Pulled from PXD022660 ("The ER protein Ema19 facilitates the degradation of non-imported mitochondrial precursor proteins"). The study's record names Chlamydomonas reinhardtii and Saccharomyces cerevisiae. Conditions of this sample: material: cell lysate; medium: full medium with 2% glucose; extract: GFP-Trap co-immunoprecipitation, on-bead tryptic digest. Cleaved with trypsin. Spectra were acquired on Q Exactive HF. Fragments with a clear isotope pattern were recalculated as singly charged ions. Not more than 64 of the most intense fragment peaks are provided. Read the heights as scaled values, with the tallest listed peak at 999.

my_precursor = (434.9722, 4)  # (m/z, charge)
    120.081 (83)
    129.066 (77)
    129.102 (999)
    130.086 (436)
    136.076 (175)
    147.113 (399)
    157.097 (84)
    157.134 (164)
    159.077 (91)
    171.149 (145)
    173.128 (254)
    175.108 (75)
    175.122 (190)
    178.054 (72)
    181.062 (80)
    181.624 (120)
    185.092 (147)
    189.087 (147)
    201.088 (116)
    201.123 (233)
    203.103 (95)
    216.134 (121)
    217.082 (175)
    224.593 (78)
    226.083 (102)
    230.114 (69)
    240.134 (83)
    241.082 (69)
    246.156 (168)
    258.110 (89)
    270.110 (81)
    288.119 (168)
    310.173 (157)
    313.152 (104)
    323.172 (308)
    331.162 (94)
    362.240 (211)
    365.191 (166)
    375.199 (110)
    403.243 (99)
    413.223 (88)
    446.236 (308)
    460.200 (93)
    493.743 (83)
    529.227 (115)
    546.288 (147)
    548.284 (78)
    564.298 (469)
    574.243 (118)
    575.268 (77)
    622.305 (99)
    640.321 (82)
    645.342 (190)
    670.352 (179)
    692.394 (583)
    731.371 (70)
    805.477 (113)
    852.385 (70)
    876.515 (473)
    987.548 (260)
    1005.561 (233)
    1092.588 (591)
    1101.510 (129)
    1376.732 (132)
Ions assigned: 147.11 (y1 +K), 362.24 (y3 +SK), 181.62 (y3^2), 564.30 (y5 +SD), 692.39 (y6 +K), 805.48 (y7 +I), 403.24 (y7^2), 876.52 (y8 +A), 1005.56 (y9 +E), 1092.59 (y10 +S), 203.10 (b2 +TT), 331.16 (b3 +Q), 460.20 (b4 +E), 574.24 (b5 +N), 129.10 (y1-H2O), 130.09 (y1-NH3), 546.29 (y5-H2O), 987.55 (y9-H2O), 185.09 (b2-H2O), 313.15 (b3-H2O), 175.11 (a2), 159.08 (int(AS)), 189.09 (int(SE-CO)), 201.09 (int(EA)), 216.13 (int(KS)), 217.08 (int(SE)), 230.11 (int(TQ)), 258.11 (int(QE)), 270.11 (int(ASE-H2O)), 288.12 (int(ASE))
Possible peptides:
* TTQENASEAIKSDSKK - 99%
PTMs: none
Chemical formula: C70H121N21O30
Mass error: +0.5 ppm
Matched intensity: 61%
Backbone bonds with an ion: 12 of 15
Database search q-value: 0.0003
Protein: Eukaryotic translation initiation factor 5B (FUN12, P39730)
Position in protein: 288-303
Order taken from the database: S12-D13, S14-K15